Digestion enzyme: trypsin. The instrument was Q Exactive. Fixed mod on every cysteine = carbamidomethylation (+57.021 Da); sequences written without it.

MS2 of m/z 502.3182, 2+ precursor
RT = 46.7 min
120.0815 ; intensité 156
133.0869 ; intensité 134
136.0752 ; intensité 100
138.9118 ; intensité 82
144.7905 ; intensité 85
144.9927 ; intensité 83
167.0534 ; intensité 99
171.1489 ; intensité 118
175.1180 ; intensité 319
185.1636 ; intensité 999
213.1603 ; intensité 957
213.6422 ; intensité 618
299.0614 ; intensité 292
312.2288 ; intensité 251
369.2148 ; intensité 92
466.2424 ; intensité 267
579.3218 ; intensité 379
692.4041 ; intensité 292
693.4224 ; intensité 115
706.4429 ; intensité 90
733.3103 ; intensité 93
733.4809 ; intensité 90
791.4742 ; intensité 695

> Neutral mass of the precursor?
Taking the proton mass 1.00728 off the m/z and then multiplying by 2 gives 1002.622 Da.

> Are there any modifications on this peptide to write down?
None.

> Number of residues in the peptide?
It has 9 residues.

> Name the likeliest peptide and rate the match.
LVVIIAGYR - 99%

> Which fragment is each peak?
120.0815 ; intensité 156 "none"
133.0869 ; intensité 134 "none"
136.0752 ; intensité 100 "imm. Y"
138.9118 ; intensité 82 "none"
144.7905 ; intensité 85 "none"
144.9927 ; intensité 83 "none"
167.0534 ; intensité 99 "none"
171.1489 ; intensité 118 "none"
175.1180 ; intensité 319 "y1+"
185.1636 ; intensité 999 "a2+"
213.1603 ; intensité 957 "b2+"
213.6422 ; intensité 618 "none"
299.0614 ; intensité 292 "none"
312.2288 ; intensité 251 "b3+"
369.2148 ; intensité 92 "none"
466.2424 ; intensité 267 "y4+"
579.3218 ; intensité 379 "y5+"
692.4041 ; intensité 292 "y6+"
693.4224 ; intensité 115 "none"
706.4429 ; intensité 90 "none"
733.3103 ; intensité 93 "none"
733.4809 ; intensité 90 "none"
791.4742 ; intensité 695 "y7+"